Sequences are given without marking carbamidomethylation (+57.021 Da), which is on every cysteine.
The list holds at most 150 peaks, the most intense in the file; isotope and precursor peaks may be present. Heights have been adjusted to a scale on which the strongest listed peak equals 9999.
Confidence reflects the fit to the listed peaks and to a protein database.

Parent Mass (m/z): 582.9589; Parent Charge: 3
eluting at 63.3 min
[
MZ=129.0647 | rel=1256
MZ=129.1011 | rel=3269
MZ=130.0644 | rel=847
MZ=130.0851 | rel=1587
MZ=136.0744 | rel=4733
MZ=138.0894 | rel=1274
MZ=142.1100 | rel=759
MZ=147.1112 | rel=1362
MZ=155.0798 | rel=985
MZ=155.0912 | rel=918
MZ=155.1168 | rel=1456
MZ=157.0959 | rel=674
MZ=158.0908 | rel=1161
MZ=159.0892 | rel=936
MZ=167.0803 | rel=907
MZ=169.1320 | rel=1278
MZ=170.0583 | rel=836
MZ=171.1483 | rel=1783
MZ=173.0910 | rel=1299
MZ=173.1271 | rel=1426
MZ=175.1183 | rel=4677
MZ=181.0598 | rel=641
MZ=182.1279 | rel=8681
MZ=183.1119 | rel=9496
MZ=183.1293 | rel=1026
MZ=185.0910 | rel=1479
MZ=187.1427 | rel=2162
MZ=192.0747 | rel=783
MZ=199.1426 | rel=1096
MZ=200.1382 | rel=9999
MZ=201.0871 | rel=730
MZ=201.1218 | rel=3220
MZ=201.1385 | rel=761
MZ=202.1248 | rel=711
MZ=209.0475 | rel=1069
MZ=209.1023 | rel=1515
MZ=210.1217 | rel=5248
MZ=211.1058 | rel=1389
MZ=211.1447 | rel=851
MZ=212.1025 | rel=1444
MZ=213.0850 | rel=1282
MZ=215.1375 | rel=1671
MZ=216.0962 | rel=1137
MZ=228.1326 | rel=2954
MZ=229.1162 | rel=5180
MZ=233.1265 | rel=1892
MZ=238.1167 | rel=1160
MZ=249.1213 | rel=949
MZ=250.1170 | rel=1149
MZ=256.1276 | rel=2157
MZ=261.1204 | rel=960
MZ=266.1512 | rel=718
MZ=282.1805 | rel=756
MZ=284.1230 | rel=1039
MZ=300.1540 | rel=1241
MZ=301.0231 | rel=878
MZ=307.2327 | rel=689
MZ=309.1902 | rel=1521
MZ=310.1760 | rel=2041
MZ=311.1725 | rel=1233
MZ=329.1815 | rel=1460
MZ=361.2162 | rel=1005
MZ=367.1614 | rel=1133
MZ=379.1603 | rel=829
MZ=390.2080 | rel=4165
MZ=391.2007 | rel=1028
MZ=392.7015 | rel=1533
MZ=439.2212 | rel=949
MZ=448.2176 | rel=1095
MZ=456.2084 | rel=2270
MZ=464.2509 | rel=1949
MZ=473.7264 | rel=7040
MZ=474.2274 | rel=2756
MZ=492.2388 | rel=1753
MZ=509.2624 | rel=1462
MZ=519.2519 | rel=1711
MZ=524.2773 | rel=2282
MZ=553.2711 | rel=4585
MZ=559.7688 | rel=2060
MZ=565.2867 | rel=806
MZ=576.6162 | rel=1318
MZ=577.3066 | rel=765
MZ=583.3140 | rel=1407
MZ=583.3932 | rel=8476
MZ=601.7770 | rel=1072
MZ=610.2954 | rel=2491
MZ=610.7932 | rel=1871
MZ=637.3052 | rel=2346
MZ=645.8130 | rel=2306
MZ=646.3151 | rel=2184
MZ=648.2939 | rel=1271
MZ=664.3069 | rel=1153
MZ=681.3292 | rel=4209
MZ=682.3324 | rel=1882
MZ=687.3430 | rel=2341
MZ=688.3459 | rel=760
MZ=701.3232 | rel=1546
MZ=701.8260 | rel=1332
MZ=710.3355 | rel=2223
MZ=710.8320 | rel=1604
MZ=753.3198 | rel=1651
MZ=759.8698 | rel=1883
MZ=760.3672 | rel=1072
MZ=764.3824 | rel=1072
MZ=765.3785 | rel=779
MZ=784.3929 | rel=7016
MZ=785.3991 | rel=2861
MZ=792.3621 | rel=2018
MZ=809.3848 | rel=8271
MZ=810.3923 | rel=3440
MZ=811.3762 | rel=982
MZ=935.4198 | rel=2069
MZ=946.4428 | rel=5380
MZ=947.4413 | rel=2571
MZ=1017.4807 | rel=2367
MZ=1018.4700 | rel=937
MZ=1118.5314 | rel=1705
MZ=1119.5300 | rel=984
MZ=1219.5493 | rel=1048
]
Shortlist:
  ITNYIQTEPYYSVR: very high, 99%
PTMs: none; Elemental formula: C80H119N19O25; Monoisotopic mass: 1745.8625 Da; Backbone bonds with an ion: 8 of 13; Protein's organism: Nitrospira moscoviensis; Neutral mass: 1745.855 Da
Peak annotations: 136.0744 (Y immonium), 158.0908 (y1-17), 175.1183 (y1), 187.1427 (a2), 215.1375 (b2), 311.1725 (b3-18), 329.1815 (b3), 361.2162 (y3), 392.7015 (y6^2+), 448.2176 (y7-18^2+), 464.2509 (a4), 492.2388 (b4), 524.2773 (y4), 687.3430 (y5), 688.3459 (y5 iso1), 701.3232 (y11-17^2+), 701.8260 (y11-17^2+ iso1), 784.3929 (y6), 785.3991 (y6 iso1), 946.4428 (b8-17), 947.4413 (b8-17 iso1)

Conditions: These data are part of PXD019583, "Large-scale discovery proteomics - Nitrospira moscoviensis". Source species: Nitrospira moscoviensis. Sample conditions: run type: fraction series; strain: M-1; genome: NZ_CP011801.1; material: cells; medium: NOB mineral salts medium with nitrite; setting: membrane bioreactor, steady state; extract: soluble protein fraction, high pH reversed-phase fractionated; fraction: high pH fraction 4. The peptides result from digestion with trypsin. Instrument of acquisition: Q Exactive.